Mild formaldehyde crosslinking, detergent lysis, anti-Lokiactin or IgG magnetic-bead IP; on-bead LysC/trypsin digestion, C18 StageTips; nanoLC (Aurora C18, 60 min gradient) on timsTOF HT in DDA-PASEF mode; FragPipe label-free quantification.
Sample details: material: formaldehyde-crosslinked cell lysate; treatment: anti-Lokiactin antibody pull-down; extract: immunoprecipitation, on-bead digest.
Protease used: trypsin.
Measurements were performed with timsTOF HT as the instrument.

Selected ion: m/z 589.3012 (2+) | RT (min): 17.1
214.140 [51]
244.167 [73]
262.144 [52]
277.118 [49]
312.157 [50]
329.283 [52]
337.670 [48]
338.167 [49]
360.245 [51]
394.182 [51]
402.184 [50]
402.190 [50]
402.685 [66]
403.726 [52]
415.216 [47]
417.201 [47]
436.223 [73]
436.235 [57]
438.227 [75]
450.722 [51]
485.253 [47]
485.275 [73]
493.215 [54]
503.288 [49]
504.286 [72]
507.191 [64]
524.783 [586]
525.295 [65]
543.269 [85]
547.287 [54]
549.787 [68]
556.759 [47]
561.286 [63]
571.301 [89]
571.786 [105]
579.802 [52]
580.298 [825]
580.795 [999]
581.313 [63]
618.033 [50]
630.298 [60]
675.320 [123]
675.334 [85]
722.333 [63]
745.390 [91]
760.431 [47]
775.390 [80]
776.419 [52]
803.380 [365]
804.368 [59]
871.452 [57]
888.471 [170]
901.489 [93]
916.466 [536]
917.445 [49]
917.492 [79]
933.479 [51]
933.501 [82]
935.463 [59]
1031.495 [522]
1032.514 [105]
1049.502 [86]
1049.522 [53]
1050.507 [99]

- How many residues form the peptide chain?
  It has 9 residues.

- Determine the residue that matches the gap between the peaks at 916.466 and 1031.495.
  The observed gap, 115.029, agrees with the residue mass of aspartate (D), 115.027.

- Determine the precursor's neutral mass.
  Take the m/z, subtract 1.00728, multiply what remains by 2, and you get 1176.588 Da.

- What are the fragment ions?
  262.144 y2
503.288 y4
745.390 y6
901.489 y7
524.783 y8++
277.118 b2
561.286 b4
675.320 b5
338.167 b5++
803.380 b6
402.190 b6++
916.466 b7
1031.495 b8
485.275 y4-H2O
415.216 b3-H2O
543.269 b4-H2O
775.390 a6
888.471 a7
580.298 p-H2O++
580.795 p-NH3++

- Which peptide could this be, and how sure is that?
  EFRQNQIDK, high

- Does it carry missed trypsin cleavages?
  Total missed: 1 (after R3).

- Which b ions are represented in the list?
  b2, b4, b5, b6, b7 and b8.

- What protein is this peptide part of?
  Metallo-beta-lactamase domain-containing protein (NEF87_001675, A0ABY6HPD5), residues 112 to 120.

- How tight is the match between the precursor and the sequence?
  By calculation the m/z is 589.3016, which means an error of -0.8 ppm.